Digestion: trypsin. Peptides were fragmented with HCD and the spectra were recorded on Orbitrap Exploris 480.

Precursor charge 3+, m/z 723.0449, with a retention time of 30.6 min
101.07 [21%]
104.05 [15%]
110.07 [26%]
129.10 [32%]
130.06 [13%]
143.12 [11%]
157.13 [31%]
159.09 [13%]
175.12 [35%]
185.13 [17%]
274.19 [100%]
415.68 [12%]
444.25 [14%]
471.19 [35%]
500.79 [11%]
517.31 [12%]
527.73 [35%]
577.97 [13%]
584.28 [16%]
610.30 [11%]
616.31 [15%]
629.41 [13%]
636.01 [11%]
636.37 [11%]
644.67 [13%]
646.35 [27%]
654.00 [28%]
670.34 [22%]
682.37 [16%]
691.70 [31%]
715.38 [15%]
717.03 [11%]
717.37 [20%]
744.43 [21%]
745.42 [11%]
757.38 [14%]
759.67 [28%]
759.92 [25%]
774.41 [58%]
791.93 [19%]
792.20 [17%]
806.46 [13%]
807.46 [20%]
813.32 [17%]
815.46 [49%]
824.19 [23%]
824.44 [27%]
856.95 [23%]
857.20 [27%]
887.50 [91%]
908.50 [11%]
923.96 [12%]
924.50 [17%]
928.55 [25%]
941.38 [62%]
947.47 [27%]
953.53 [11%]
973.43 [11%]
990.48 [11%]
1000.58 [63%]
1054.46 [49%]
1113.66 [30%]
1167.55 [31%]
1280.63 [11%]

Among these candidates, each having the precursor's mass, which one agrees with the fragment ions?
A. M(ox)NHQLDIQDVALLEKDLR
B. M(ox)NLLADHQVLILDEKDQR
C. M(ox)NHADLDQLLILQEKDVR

Option C.

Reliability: 0.95
Not ruled out: MNH(ox)ADLDQLLILQEKDVR [0.05]
Fragment matches (best match): 101.07 imm. Q, 104.05 imm. M, 110.07 imm. H, 175.12 y1, 274.19 y2, 444.25 y7^2, 471.19 b8^2, 500.79 y8^2, 517.31 y4, 527.73 b9^2, 584.28 b10^2, 646.35 y5, 717.37 precursor-17^3, 757.38 y6-17, 774.41 y6, 813.32 b7, 887.50 y7, 941.38 b8, 947.47 b16^2, 953.53 y16^2, 1000.58 y8, 1054.46 b9, 1113.66 y9, 1167.55 b10, 1280.63 b11